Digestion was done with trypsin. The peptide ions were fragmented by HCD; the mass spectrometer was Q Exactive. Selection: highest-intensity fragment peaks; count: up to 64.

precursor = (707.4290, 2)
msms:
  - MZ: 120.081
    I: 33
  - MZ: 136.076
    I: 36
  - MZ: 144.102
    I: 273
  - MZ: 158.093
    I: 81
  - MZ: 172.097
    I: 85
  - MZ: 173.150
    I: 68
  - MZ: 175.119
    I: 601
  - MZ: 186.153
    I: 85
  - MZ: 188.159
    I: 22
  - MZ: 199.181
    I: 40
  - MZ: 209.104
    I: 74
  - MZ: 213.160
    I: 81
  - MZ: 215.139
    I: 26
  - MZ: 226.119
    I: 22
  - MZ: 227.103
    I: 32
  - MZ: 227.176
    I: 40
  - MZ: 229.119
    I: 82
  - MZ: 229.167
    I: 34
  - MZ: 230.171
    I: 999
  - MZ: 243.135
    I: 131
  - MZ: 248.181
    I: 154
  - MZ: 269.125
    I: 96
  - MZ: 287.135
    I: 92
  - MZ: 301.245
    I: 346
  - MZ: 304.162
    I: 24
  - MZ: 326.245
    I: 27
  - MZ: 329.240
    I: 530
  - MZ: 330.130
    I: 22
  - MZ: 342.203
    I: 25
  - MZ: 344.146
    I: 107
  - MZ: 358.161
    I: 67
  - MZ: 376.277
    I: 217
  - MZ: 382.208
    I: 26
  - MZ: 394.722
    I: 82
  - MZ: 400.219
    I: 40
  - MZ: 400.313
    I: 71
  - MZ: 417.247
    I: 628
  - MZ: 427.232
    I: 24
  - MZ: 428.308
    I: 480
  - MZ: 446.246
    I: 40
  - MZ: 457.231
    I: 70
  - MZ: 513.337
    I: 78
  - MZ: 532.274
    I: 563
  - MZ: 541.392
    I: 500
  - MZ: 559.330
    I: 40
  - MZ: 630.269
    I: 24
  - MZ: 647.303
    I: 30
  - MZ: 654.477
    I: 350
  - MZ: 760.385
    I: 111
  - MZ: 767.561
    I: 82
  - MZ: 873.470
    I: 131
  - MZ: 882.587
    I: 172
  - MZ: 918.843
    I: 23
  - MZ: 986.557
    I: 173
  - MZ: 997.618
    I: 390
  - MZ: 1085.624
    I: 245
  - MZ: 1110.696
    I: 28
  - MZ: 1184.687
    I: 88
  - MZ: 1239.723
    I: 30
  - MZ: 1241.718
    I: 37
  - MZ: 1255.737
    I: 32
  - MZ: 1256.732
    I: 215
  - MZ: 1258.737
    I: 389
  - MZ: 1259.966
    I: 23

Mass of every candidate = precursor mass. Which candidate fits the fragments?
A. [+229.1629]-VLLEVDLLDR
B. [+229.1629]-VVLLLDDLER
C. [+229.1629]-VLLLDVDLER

Answer: B, [+229.1629]-VVLLLDDLER.

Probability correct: 0.99
Labelled peaks: 158.093 y1-NH3, 175.119 y1, 199.181 LL-CO internal, 213.160 VL internal, 215.139 LE-CO internal, 227.176 LL internal, 229.119 LD internal, 230.171 tag ion, 243.135 LE internal, 287.135 y2-NH3, 301.245 a1, 304.162 y2, 326.245 VLL internal, 329.240 b1, 342.203 LLD internal, 344.146 LDD internal, 358.161 DLE internal, 400.219 y3-NH3, 400.313 a2, 417.247 y3, 428.308 b2, 457.231 LLDD internal, 532.274 y4, 541.392 b3, 630.269 y5-NH3, 647.303 y5, 654.477 b4, 760.385 y6, 767.561 b5, 873.470 y7, 882.587 b6, 986.557 y8, 997.618 b7, 1085.624 y9, 1110.696 b8